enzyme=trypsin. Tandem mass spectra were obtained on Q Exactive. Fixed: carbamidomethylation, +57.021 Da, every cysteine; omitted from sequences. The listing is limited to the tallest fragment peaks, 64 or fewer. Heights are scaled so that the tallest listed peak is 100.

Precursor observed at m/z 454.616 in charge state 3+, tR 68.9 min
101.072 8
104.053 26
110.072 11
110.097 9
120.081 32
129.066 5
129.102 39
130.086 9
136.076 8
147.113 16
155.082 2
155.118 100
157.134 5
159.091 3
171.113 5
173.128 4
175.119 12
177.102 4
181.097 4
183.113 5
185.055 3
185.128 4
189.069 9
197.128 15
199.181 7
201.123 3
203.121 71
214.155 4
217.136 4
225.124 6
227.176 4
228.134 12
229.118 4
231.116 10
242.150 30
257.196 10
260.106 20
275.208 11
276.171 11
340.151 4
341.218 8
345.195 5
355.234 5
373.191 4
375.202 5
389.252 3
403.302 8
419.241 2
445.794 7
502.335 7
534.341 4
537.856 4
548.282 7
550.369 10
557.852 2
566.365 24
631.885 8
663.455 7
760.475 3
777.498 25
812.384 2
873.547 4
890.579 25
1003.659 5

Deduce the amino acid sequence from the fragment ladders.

A neutral mass of 1360.826 Da follows from the precursor at m/z 454.616 with charge 3+.

y ladder, starting at 19.018 for water plus a proton, read from the C-terminus:
y1 147.113: +128.095 = K
y2 275.208: +128.095 = K
y3 403.302: +128.094 = K
y4 550.369: +147.067 = F
y5 663.455: +113.086 = L/I
y6 777.498: +114.043 = N
y7 890.579: +113.081 = L/I
y8 1003.659: +113.080 = L/I
The gap from the last y ion to the whole peptide (MH+) is 358.17, which corresponds to an unresolved gap

Sequence with mass gaps: <gap 358.17>LLNLFKKK. Any L could be I.

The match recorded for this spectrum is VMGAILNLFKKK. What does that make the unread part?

VMGA accounts for the 358.17 gap (calc. 358.167).
Calculated mass 1360.826 Da; observed 1360.826 Da.

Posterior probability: 0.99
Fragment assignments:
  147.113 y1
  275.208 y2
  403.302 y3
  550.369 y4
  663.455 y5
  777.498 y6
  389.252 y6++
  890.579 y7
  445.794 y7++
  1003.659 y8
  502.335 y8++
  537.856 y9++
  566.365 y10++
  631.885 y11++
  231.116 b2
  129.102 y1-H2O
  130.086 y1-NH3
  257.196 y2-H2O
  760.475 y6-NH3
  873.547 y7-NH3
  557.852 y10-NH3++
  203.121 a2
  101.072 internal-GA-CO
  129.066 internal-GA
  157.134 internal-AI-CO
  185.128 internal-AI
  189.069 internal-MG
  199.181 internal-IL-CO
  227.176 internal-IL
  228.134 internal-LN
  242.150 internal-GAI
  260.106 internal-MGA
  276.171 internal-FK
  341.218 internal-ILN
  355.234 internal-GAIL
  373.191 internal-MGAI
  375.202 internal-NLF
  104.053 M immonium
  120.081 F immonium